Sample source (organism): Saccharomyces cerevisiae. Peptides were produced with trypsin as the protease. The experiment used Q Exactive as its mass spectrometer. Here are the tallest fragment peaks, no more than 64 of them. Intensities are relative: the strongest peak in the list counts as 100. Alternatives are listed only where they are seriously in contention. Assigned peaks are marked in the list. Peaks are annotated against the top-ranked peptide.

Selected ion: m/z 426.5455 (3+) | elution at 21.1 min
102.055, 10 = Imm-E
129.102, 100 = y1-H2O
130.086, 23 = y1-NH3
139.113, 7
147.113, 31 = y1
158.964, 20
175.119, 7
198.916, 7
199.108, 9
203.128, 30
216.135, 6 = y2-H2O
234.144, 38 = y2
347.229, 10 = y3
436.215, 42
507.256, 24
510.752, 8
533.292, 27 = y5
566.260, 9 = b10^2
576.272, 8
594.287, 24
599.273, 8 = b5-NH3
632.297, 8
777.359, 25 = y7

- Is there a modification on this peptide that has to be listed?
  No.

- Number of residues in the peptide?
  Number of residues: 11.

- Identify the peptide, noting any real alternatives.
  1. KEDKDEGELSK (almost certain, 99%)